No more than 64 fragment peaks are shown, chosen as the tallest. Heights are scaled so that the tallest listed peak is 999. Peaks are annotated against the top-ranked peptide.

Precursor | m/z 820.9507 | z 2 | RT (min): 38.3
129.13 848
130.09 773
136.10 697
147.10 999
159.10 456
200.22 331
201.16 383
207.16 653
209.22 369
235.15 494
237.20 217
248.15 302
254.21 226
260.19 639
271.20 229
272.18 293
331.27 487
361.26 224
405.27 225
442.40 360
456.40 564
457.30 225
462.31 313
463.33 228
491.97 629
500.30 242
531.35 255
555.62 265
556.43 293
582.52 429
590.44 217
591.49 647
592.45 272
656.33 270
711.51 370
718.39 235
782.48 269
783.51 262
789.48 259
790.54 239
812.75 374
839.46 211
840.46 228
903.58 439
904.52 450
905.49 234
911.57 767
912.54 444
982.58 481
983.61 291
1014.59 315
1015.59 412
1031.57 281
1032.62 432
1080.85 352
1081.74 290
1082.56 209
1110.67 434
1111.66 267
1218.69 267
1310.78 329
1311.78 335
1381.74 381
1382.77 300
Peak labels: y_1 +K 147.10, y_2 +I 260.19, y_3 +A 331.27, y_5 +AE 531.35, b_2 +NR 271.20, b_5 +VVL 582.52, b_6 +E 711.51, b_7 +A 782.48, b_8 +E 911.57, b_8++ 456.40, b_9 +A 982.58, b_9++ 491.97, b_10 +Q 1110.67, b_11++ +A 591.49, b_12 +E 1310.78, b_13 +A 1381.74, y_1-H2O 129.13, b_2-NH3 254.21, b_8 isotope 912.54, b_9 isotope 983.61, b_10 isotope 1111.66, b_12 isotope 1311.78, b_13 isotope 1382.77
Sequence: NRVVLEAEAQAEAIK
Est. probability: 99%
Formula: C70H121N21O24; Calculated mass: 1639.8893 Da; Share of listed intensity explained: 44%; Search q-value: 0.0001; Taxon: Exaiptasia diaphana

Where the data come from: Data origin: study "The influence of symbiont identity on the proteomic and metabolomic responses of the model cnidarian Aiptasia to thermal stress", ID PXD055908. This sample is of Exaiptasia diaphana origin. Sample details: material: host tissue fraction (symbionts removed). The digest was prepared with trypsin. MS/MS on Orbitrap Fusion Lumos, fragmentation by HCD. Fragment masses are of low resolution, good to about 0.5 m/z.